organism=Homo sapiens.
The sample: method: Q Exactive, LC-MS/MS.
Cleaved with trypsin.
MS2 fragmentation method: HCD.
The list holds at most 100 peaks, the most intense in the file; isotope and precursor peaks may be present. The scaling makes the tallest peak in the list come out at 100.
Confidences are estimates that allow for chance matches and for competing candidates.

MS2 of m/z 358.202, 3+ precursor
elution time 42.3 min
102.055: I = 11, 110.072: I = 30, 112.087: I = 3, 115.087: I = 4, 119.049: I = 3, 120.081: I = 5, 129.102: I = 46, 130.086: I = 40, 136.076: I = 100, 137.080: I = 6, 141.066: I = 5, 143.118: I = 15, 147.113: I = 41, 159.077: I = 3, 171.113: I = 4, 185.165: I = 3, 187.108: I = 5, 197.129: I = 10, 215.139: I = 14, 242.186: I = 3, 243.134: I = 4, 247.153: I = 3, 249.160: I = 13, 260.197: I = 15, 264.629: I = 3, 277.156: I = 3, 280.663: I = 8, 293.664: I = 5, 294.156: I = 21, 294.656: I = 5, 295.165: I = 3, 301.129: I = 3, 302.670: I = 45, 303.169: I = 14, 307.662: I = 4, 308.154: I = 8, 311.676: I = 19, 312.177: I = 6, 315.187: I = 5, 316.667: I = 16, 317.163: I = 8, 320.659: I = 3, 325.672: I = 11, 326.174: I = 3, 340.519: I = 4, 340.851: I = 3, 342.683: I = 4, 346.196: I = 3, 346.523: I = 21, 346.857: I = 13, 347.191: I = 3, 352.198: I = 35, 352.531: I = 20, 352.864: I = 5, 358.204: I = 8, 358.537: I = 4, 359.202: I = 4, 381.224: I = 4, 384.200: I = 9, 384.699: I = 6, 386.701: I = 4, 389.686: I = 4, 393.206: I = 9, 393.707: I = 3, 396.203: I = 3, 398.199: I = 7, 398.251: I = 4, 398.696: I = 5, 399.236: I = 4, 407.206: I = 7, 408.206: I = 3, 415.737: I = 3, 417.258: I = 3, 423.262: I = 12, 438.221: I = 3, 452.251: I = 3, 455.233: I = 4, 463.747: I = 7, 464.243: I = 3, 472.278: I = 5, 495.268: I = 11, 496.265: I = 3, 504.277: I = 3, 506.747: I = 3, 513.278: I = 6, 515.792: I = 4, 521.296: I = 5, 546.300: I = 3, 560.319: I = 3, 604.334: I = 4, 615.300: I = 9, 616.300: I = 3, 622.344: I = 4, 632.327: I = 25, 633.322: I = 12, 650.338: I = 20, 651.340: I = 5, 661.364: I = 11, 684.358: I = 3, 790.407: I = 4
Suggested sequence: ELRNHYLK
Confidence: near certain
Matched intensity: 61%; Backbone bonds with an ion: 7 of 7; Organism: Homo sapiens; Order not fixed by the main ion series: none
Interpreted peaks: a1 (102.055); Imm-H (110.072); Imm-R-NH3 (112.087); y1-H2O (129.102); y1-NH3 (130.086); Imm-Y (136.076); Imm-Y 13C (137.080); y1 (147.113); a2 (215.139); y2-H2O (242.186); b2 (243.134); int YL-CO (249.160); y2 (260.197); int YL (277.156); y4^2+ (280.663); int HY (301.129); y7^3+ (315.187); b5-H2O^2+ (316.667); b5-NH3^2+ (317.163); b5^2+ (325.672); b5^2+ 13C (326.174); precursor-H2O^3+ (352.198); precursor-H2O^3+ 13C (352.531); precursor-H2O^3+ 13C2 (352.864); precursor^3+ (358.204); precursor^3+ 13C (358.537); b3-H2O (381.224); b6-H2O^2+ (398.199); b3 (399.236); b6^2+ (407.206); y6^2+ (415.737); y3 (423.262); b7-NH3^2+ (455.233); b7^2+ (463.747); y7^2+ (472.278); b4-H2O (495.268); b4 (513.278); int LRNH (521.296); y4 (560.319); a5 (622.344); b5-H2O (632.327); b5 (650.338); b5 13C (651.340)